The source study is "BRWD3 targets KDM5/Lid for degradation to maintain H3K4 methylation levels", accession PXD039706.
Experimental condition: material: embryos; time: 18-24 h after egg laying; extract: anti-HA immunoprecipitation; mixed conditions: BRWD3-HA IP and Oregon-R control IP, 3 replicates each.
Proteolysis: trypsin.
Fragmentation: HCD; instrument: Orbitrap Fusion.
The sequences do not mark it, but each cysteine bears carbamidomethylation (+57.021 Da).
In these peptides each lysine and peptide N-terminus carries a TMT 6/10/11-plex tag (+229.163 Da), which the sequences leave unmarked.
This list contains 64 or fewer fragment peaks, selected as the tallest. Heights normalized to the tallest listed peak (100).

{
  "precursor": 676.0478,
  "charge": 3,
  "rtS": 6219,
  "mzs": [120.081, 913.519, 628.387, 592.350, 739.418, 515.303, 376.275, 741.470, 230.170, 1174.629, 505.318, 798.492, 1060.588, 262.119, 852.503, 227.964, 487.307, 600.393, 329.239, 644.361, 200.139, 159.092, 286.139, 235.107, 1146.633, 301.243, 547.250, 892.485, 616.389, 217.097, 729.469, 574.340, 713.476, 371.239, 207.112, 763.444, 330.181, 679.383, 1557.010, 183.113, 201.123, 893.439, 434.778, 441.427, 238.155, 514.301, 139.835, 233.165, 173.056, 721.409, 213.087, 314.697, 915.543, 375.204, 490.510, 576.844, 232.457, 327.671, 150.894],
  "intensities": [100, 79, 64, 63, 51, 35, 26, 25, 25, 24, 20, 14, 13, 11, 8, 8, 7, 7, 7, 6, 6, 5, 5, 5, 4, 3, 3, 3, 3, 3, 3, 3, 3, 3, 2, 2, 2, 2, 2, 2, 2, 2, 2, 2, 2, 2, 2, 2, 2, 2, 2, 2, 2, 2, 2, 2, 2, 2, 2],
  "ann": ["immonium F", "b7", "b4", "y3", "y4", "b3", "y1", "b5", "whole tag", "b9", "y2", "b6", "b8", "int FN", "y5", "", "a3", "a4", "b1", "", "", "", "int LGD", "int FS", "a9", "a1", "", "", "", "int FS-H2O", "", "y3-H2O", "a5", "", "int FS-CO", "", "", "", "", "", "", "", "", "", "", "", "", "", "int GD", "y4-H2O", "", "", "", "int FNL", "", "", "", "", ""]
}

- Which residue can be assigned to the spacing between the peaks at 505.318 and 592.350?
  The spacing comes out at 87.032. That corresponds to serine (S), residue mass 87.032.

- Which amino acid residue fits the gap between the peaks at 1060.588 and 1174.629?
  It works out to 114.041, which fits asparagine (N) (residue mass 114.043).

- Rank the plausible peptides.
  VGELLGDFNLFSEK, near certain, 99%

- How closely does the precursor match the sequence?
  Using the theoretical m/z of 676.0469, one obtains an error of +1.3 ppm.

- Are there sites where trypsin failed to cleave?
  Count: 0.

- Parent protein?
  Adenylosuccinate synthetase (Adss, Q9Y0Y2), residues 172 to 185 (not unique: other genes encoding it, 1).